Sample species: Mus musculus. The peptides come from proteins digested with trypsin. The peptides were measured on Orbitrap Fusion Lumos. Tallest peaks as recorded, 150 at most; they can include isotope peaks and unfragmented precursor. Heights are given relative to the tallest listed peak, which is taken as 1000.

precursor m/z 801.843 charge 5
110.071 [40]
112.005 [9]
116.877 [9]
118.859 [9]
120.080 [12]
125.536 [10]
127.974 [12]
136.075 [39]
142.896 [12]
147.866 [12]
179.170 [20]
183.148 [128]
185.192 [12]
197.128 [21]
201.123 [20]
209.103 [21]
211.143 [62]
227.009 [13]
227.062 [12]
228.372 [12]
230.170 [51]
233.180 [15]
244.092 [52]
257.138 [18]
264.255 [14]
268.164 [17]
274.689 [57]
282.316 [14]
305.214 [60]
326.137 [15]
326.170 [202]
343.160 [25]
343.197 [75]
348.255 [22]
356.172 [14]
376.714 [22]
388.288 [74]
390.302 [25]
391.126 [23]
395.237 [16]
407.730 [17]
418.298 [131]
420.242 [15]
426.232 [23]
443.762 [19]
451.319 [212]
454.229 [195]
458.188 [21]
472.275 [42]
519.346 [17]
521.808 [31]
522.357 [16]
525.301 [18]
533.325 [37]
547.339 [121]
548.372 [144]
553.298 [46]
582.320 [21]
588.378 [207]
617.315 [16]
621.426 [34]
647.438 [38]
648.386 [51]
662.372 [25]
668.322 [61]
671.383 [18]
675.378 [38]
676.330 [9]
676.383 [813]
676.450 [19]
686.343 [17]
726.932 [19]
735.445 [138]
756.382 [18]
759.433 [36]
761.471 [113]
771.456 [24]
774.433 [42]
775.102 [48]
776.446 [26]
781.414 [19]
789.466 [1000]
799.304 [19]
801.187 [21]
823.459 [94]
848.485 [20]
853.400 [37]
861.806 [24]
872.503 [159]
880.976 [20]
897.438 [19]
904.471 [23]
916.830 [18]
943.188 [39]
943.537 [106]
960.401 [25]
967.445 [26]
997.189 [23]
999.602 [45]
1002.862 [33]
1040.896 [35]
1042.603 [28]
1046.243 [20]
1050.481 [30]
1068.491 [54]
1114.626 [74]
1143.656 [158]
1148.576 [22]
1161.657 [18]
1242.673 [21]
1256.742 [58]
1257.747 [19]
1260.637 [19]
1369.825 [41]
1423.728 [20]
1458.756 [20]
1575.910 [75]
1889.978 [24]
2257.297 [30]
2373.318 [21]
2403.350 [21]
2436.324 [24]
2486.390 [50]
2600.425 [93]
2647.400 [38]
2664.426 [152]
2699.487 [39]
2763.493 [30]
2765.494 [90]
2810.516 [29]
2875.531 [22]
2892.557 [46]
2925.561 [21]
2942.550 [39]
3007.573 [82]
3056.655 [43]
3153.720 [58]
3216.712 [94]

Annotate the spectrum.
y1 +K(tmtpro)	451.319
y2 +H	588.378
y3 +F	735.445
y4 +H	872.503
y5 +A	943.537
y5++	472.275
y6 +V	1042.603
y6++	521.808
y7 +T	1143.656
y8 +I	1256.742
y9 +L	1369.825
y11++ +EM(ox)	823.459
y14+++ +K(tmtpro)EN	774.433
y15 +D	2436.324
y17 +DI	2664.426
y18 +V	2763.493
y20+++ +DQ	1002.862
y22 +PL	3216.712
b1 +(tmtpro)-I	418.298
b2 +E	547.339
b3 +E	676.383
b4 +I	789.466
b6 +PL	999.602
b7 +D	1114.626
y14-CH4SO	2257.297
y17-CH4SO	2600.425
y17-NH3	2647.400
y18-CH4SO	2699.487
b4-H2O	771.456
a1	390.302
a2	519.346
a3	648.386
a4	761.471
int(IP-CO)	183.148
int(TV)	201.123
int(AH)	209.103
int(IP)	211.143
int(DQ)	244.092
int(PLD)	326.170
int(DQV)	343.160
int(AHF)	356.172
int(NEM(ox))	391.126
int(PLDQ)	454.229
int(DQVD)	458.188
int(PLDQV)	553.298
int(PLDQVD)	668.322
int(DIDK(tmtpro))	776.446
imm H	110.071
imm F	120.080
intact tag	305.214
y8 13C	1257.747

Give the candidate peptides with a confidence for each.
(tmtpro)-IEEIPLDQVDIDK(tmtpro)ENEM(ox)LITVAHFHK(tmtpro)
Confidence: almost certain, 99%

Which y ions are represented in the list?
y1, y2, y3, y4, y5, y6, y7, y8, y9, y11, y14, y15, y17, y18, y20 and y22.